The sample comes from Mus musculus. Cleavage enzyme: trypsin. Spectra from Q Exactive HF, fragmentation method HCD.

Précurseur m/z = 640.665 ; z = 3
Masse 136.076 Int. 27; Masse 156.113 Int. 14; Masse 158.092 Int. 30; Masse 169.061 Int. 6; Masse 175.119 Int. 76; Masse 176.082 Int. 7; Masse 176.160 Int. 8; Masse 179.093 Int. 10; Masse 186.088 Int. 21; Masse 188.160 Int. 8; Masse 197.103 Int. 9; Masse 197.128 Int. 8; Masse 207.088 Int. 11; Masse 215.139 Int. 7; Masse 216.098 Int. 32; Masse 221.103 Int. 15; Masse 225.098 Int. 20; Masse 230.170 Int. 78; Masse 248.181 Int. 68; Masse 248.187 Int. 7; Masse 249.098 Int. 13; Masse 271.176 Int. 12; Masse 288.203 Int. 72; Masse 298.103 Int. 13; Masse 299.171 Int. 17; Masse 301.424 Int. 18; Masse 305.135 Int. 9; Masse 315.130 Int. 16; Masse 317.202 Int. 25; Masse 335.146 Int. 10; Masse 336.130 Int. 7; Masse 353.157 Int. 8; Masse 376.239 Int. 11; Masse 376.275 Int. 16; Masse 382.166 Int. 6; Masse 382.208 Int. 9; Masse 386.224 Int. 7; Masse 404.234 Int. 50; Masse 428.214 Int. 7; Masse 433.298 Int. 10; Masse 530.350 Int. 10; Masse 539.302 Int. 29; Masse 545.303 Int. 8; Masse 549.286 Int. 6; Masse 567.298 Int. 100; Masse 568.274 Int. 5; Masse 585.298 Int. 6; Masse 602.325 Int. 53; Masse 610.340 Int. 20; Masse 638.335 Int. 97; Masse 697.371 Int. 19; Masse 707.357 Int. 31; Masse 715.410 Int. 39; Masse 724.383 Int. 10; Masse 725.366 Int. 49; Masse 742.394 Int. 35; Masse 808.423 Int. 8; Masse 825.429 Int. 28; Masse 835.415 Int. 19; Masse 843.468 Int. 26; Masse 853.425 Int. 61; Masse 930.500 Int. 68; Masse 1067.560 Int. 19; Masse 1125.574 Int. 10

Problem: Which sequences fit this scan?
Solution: [TMT6plex]-SSYASQHSQLGQELR 0.99

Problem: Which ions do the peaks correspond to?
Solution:
567.298	b3
638.335	b4
230.170	whole tag
175.119	y1
288.203	y2
930.500	y8
853.425	b6
602.325	y5
404.234	b2
725.366	b5
715.410	y6
216.098	internal SQ
707.357	b5-H2O
158.092	y1-NH3
539.302	a3
825.429	a6
136.076	Y immonium
843.468	y7
317.202	b1
186.088	internal GQ
225.098	internal HS
610.340	a4
835.415	b6-H2O
697.371	a5
1067.560	y9
299.171	internal QLG
315.130	internal GQE
271.176	y2-NH3
207.088	internal HS-H2O
376.239	a2
335.146	internal SQH-H2O
197.103	internal HS-CO
353.157	internal SQH
545.303	y4
428.214	internal LGQE
386.224	b2-H2O
585.298	y5-NH3
549.286	b3-H2O

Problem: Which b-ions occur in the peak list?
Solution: b1, b2, b3, b4, b5 and b6.

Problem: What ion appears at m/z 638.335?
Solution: Peak at m/z 638.335, assigned b4: the first 4 residues (SSYA), charge 1+.

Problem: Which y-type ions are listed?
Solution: y1, y2, y4, y5, y6, y7, y8 and y9.

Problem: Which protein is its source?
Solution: Plakophilin-4 (Pkp4, Q68FH0), residues 387 to 401.